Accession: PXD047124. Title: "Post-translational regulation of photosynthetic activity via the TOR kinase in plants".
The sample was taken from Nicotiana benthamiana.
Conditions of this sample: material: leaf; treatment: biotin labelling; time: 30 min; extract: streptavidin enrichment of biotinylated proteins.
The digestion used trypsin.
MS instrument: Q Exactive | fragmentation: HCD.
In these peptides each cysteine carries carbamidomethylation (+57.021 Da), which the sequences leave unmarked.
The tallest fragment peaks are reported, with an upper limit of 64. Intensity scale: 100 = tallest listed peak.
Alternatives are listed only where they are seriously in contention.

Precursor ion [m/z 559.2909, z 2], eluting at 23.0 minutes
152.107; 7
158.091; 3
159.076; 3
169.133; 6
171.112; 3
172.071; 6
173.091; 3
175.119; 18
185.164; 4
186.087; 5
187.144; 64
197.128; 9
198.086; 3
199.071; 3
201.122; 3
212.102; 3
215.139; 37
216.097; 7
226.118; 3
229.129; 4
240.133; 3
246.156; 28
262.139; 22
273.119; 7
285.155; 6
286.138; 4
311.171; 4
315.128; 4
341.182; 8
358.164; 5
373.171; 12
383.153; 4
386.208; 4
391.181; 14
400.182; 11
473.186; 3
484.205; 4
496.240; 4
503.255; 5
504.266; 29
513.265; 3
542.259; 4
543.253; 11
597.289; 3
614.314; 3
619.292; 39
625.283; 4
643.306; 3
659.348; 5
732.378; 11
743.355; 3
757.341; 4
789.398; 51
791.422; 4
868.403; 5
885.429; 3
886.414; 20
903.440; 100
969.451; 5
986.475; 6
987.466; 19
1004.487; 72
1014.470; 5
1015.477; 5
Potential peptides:
- ITNGLDLEDK, high
Modifications: none; Molecular formula: C47H80N12O19; Theoretical neutral mass: 1116.5663 Da; Precursor mass error: +0.9 ppm; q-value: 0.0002; Precursor neutral mass: 1116.567 Da
Ion assignments:
262.139 → y2
391.181 → y3
504.266 → y4
619.292 → y5
732.378 → y6
789.398 → y7
903.440 → y8
1004.487 → y9
215.139 → b2
614.314 → b6
373.171 → y3-H2O
885.429 → y8-H2O
886.414 → y8-NH3
986.475 → y9-H2O
987.466 → y9-NH3
197.128 → b2-H2O
311.171 → b3-H2O
597.289 → b6-NH3
187.144 → a2
171.112 → int(GL)
172.071 → int(NG)
198.086 → int(TN-H2O)
216.097 → int(TN)
273.119 → int(TNG)
285.155 → int(NGL)
286.138 → int(GLD)
400.182 → int(NGLD)
473.186 → int(DLED)